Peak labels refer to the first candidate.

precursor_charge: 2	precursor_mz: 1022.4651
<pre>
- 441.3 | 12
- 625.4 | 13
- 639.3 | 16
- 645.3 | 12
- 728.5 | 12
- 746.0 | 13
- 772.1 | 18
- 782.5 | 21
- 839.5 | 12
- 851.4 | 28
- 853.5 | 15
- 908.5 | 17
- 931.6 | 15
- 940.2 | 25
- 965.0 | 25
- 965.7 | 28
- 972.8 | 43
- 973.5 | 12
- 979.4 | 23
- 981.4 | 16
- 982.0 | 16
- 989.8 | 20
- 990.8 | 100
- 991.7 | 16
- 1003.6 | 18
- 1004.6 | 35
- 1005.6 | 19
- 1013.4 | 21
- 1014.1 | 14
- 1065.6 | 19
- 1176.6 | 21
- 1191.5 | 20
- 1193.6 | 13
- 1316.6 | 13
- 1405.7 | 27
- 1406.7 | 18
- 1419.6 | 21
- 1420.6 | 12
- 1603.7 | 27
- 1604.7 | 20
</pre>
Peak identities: y3 at 441.3, y5 at 625.4, b6 at 639.3, b14 2+ at 746.0, y13 2+ at 772.1, b8 at 851.4, y7 at 853.5, b17 2+ at 940.2, y17 2+ at 965.0, b9 at 979.4, parent-H2O 2+ at 1013.4, y9 at 1065.6, y10-NH3 at 1176.6, b11 at 1191.5, y10 at 1193.6, y12 at 1405.7, y12 iso1 at 1406.7, b13 at 1419.6, b13 iso1 at 1420.6, b15 at 1603.7, b15 iso1 at 1604.7
Peptide call: N(deam)GTLDHPDQPDLDAIKM(ox)F (prob. 0.95)
Mods: deamidation on N1 and oxidation on M17
Mass error: -4.8 ppm
Matched intensity: 48%
Cleavages seen: 10 of 17
Source protein: CUGBP Elav-like family member 1 (CELF1, Q92879)
Location: 2-19
Order not fixed by the main ion series: G2-D5, P7-D8, P10-D11, L12-D13, K16-M17

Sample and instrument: Species: Homo sapiens. Sample details: strain: MCF-10A; material: cells, GFP-CELF1 immunoprecipitate gel band; genotype: overexpression of GFP-tagged wild-type CELF1; extract: chymotrypsin digest. The peptides come from proteins digested with chymotrypsin. Which instrument and fragmentation? Orbitrap Fusion Lumos and CID. Fragment m/z values are accurate only to about 0.5.